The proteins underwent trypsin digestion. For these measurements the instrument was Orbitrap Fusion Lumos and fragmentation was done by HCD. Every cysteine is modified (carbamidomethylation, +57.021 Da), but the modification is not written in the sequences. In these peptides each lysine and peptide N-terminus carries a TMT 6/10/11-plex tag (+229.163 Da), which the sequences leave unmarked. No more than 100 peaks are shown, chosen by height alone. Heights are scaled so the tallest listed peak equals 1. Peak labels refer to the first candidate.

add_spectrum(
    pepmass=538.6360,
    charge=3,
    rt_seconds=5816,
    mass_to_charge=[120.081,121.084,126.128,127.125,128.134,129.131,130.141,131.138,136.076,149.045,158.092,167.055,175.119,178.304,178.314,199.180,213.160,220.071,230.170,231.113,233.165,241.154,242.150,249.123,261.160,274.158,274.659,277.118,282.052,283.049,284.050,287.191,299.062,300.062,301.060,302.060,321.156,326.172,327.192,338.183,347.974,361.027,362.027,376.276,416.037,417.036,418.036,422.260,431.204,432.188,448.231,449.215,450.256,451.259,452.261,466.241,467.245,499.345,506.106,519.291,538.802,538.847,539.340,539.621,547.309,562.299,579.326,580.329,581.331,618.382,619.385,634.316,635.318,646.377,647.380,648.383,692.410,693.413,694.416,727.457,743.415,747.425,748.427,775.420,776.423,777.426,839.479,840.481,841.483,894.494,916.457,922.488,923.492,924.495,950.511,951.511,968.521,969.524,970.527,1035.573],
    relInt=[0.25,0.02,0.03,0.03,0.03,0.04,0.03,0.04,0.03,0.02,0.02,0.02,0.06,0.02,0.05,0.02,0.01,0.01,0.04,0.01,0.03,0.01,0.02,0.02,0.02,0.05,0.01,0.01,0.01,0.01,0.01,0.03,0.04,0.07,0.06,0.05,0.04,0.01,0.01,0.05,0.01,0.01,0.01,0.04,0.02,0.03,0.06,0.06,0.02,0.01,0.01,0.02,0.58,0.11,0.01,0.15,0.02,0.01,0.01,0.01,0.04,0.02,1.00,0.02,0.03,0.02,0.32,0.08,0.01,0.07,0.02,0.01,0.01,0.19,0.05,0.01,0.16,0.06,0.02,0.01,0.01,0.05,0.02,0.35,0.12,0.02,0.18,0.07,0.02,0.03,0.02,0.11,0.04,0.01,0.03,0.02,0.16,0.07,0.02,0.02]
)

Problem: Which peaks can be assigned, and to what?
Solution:
| m/z | ion |
|---|---|
| 120.081 | imm. F |
| 121.084 | imm. F M+1 |
| 126.128 | reporter ion |
| 127.125 | reporter ion |
| 128.134 | reporter ion |
| 129.131 | reporter ion |
| 130.141 | reporter ion |
| 131.138 | reporter ion |
| 136.076 | imm. Y |
| 158.092 | y1-NH3 |
| 175.119 | y1 |
| 230.170 | intact tag |
| 233.165 | int. FL-CO |
| 242.150 | int. IQ |
| 249.123 | int. EF-CO |
| 261.160 | int. FL |
| 277.118 | int. EF |
| 287.191 | b1 |
| 321.156 | y2-NH3 |
| 326.172 | int. PVE |
| 338.183 | y2 |
| 422.260 | a2 |
| 448.231 | y3-H2O |
| 449.215 | y3-NH3 |
| 450.256 | b2 |
| 451.259 | b2 M+1 |
| 452.261 | b2 M+2 |
| 466.241 | y3 |
| 467.245 | y3 M+1 |
| 547.309 | b3 |
| 562.299 | y4-NH3 |
| 579.326 | y4 |
| 580.329 | y4 M+1 |
| 581.331 | y4 M+2 |
| 618.382 | a4 |
| 619.385 | a4 M+1 |
| 646.377 | b4 |
| 647.380 | b4 M+1 |
| 648.383 | b4 M+2 |
| 692.410 | y5 |
| 693.413 | y5 M+1 |
| 694.416 | y5 M+2 |
| 747.425 | a5 |
| 748.427 | a5 M+1 |
| 775.420 | b5 |
| 776.423 | b5 M+1 |
| 777.426 | b5 M+2 |
| 839.479 | y6 |
| 840.481 | y6 M+1 |
| 841.483 | y6 M+2 |
| 894.494 | a6 |
| 922.488 | b6 |
| 923.492 | b6 M+1 |
| 924.495 | b6 M+2 |
| 950.511 | y7-H2O |
| 951.511 | y7-H2O M+1 |
| 968.521 | y7 |
| 969.524 | y7 M+1 |
| 970.527 | y7 M+2 |
| 1035.573 | b7 |

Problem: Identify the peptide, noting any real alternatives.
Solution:
  GYPVEFLIQYR: 99%

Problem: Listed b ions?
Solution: b1, b2, b3, b4, b5, b6 and b7.

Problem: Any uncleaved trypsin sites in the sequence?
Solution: No missed cleavages.

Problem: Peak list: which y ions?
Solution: y1, y2, y3, y4, y5, y6 and y7.